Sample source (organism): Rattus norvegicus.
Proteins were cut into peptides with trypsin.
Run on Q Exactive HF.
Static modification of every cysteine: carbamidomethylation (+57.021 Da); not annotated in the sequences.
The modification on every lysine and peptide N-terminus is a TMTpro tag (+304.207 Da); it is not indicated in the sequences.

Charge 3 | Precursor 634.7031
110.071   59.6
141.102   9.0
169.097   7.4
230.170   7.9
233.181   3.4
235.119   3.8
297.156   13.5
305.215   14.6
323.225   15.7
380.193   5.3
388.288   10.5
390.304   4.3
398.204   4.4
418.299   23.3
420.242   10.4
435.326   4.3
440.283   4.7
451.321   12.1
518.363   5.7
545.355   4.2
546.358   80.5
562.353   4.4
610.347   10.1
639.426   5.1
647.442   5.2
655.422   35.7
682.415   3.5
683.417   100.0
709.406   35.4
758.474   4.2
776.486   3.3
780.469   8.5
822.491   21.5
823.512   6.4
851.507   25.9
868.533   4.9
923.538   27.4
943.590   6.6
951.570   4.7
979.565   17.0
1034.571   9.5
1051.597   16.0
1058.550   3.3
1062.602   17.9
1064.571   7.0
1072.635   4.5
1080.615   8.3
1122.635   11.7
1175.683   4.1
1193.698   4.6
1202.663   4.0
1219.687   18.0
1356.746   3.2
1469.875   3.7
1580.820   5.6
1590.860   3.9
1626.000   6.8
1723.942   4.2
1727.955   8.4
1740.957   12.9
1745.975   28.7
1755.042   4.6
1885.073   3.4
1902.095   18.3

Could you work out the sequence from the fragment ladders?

Taking the precursor at m/z 634.7031 with its charge of 3+, we get a neutral mass of 1901.087 Da.

Here is the y series, read from the C-terminus and starting from water plus a proton (19.018):
y? 709.406: +690.388 = an unassigned stretch
y? 822.491: +113.085 = L/I
y? 923.538: +101.047 = T
y? 1051.597: +128.059 = Q
y? 1122.635: +71.038 = A
y? 1219.687: +97.052 = P
y? 1356.746: +137.059 = H
Difference between MH+ and the last y ion: 545.35 = a gap that could be L/I + Q, after taking off the terminal +304.21

Here is the b series, read from the N-terminus and starting from a proton (1.007):
b1 418.299: +417.292 = L/I with the terminal +304.21
b2 546.358: +128.059 = Q
b3 683.417: +137.059 = H
b4 780.469: +97.052 = P
b5 851.507: +71.038 = A
b6 979.565: +128.058 = Q
b7 1080.615: +101.050 = T
b8 1193.698: +113.083 = L/I
b9 1626.000: +432.302 = K(+304.21)
b10 1755.042: +129.042 = E
Mass difference, last b ion to MH+ minus H2O: 129.04 = E

LQHPAQTLKEE matches; calculated mass 1901.087 Da. The mass differences alone cannot distinguish L from I.

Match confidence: 99%
Interpreted peaks: 709.406 y3; 822.491 y4; 923.538 y5; 1051.597 y6; 1122.635 y7; 1219.687 y8; 610.347 y8^2+; 1356.746 y9; 418.299 b1; 546.358 b2; 683.417 b3; 780.469 b4; 851.507 b5; 979.565 b6; 1080.615 b7; 1193.698 b8; 1626.000 b9; 1755.042 b10; 1034.571 y6-NH3; 1202.663 y8-NH3; 1062.602 b7-H2O; 1175.683 b8-H2O; 390.304 a1; 518.363 a2; 655.422 a3; 823.512 a5; 951.570 a6; 1902.095 parent; 141.102 PA-CO internal; 169.097 PA internal; 235.119 HP internal; 297.156 PAQ internal; 398.204 PAQT internal; 562.353 KE internal; 647.442 TLK internal; 776.486 TLKE internal; 943.590 PAQTLK internal; 110.071 immonium H; 305.215 cleaved tag